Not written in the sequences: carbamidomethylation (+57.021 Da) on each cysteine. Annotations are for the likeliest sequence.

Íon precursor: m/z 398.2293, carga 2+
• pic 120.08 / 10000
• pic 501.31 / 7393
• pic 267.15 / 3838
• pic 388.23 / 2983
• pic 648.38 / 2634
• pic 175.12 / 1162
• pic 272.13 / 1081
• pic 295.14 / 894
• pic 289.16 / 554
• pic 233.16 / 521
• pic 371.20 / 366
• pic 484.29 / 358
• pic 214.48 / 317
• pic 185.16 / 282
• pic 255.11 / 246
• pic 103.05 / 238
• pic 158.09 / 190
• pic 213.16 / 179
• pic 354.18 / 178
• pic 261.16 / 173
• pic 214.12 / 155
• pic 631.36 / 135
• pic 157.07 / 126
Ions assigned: 175.12 y1, 289.16 y3, 501.31 y5, 648.38 y6, 295.14 b2, 158.09 y1-NH3, 272.13 y3-NH3, 484.29 y5-NH3, 631.36 y6-NH3, 267.15 a2, 185.16 int(VI-CO), 213.16 int(VI), 120.08 imm(F)
Top hit: FFVIGGR
Estimated confidence: 70%
Close rivals: FFIVGGR 25%
Measured neutral mass: 794.444 Da

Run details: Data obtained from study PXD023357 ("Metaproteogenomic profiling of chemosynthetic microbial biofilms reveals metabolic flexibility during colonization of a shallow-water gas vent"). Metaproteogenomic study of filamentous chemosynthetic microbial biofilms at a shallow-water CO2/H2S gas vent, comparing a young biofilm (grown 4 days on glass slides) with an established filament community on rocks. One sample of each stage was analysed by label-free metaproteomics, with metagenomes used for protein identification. Sample conditions: organism: microbial mat metagenome (Epsilon- and Gammaproteobacteria); material: filamentous microbial biofilm; setting: shallow-water marine gas vent, about 3 m depth; extract: total protein, Laemmli buffer and urea, in-gel trypsin digest; method: label-free nanoLC-MS/MS, C18, Q Exactive HF, data-dependent acquisition. For digestion, trypsin was used.